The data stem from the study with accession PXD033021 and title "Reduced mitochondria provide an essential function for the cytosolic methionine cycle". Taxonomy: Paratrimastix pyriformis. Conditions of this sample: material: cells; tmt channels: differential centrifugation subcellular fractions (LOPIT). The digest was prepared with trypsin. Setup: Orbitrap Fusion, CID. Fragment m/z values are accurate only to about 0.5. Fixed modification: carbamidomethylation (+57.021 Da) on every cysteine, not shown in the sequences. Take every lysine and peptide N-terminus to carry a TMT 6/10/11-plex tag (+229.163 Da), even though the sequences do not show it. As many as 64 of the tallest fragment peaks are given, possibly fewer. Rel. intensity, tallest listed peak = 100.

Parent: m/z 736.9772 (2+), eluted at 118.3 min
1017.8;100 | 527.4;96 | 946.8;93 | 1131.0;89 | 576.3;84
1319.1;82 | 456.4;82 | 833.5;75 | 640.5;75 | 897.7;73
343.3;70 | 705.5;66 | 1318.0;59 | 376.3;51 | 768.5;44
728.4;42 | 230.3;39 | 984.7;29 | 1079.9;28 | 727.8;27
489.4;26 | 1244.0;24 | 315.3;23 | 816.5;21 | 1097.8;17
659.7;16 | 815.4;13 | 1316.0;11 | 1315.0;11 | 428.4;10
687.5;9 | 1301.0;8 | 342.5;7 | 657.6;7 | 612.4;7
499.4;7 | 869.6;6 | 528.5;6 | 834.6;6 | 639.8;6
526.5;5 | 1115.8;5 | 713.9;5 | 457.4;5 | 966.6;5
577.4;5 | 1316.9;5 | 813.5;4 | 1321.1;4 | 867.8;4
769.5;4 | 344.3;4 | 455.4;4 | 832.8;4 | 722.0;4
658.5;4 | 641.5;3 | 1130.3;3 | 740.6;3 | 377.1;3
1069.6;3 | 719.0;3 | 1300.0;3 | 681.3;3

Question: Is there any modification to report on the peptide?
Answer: None.

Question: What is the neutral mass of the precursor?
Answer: Multiplying (m/z − 1.00728) by 2 gives a neutral mass of 1471.940 Da.

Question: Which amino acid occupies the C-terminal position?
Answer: Lysine (K)

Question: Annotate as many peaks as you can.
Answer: a1 315.3 | b1 343.3 | y1 376.3 | y1 isotope 377.1 | a2 428.4 | b2 456.4 | b2 isotope 457.4 | y2 489.4 | a3 499.4 | b3 527.4 | b3 isotope 528.5 | y3 576.3 | y3 isotope 577.4 | a4 612.4 | b4 640.5 | b4 isotope 641.5 | y4-H2O 687.5 | y4 705.5 | precursor-H2O 2+ 728.4 | a5 740.6 | b5 768.5 | b5 isotope 769.5 | y5-H2O 815.4 | y5-NH3 816.5 | y5 833.5 | y5 isotope 834.6 | a6 869.6 | b6 897.7 | y6 946.8 | b7-H2O 966.6 | b7 984.7 | y7 1017.8 | b8 1097.8

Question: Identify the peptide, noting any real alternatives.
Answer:
* LLALQESLK 0.99

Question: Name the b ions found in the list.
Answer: b1, b2, b3, b4, b5, b6, b7 and b8.